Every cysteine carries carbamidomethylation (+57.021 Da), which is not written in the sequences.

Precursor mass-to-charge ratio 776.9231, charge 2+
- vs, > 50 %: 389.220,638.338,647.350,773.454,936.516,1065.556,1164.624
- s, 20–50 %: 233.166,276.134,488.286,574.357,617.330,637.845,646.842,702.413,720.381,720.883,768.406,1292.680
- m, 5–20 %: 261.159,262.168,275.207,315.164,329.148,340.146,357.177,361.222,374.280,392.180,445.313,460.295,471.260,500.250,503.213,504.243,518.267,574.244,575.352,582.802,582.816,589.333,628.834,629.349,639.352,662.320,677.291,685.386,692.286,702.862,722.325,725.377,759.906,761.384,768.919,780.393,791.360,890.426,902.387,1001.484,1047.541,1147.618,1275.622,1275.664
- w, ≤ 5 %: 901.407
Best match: LFQVEYAQEAVKK
Probability: 0.99
Alternative assignments: none close
PTMs: none | Molecular formula: C72H113N17O21 | Calculated mass: 1551.8297 Da | Share of listed intensity explained: 84% | Backbone bonds with an ion: 11 of 12 | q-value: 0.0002 | Precursor neutral mass: 1551.832 Da
Fragment annotation:
- 233.17: a2
- 261.16: b2
- 275.21: y2
- 276.13: internal-FQ
- 329.15: internal-AQE
- 357.18: internal-QVE
- 361.22: a3
- 374.28: y3
- 389.22: b3
- 392.18: internal-VEY
- 445.31: y4
- 460.30: a4
- 471.26: b4-NH3
- 488.29: b4
- 504.24: internal-FQVE
- 574.36: y5
- 582.82: y10++
- 589.33: a5
- 617.33: b5
- 637.85: y11-H2O++
- 638.34: y11-NH3++
- 646.84: y11++
- 647.35: y11++ isotope
- 685.39: y6-NH3
- 702.41: y6
- 720.38: y12++
- 720.88: y12++ isotope
- 768.41: prec-NH3++
- 773.45: y7
- 780.39: b6
- 936.52: y8
- 1047.54: y9-H2O
- 1065.56: y9
- 1164.62: y10
- 1275.66: y11-NH3
- 1292.68: y11

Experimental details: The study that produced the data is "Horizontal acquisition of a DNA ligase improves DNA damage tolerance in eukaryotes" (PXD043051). Sample: Adineta vaga. The proteins underwent trypsin digestion. Instrument: timsTOF Pro.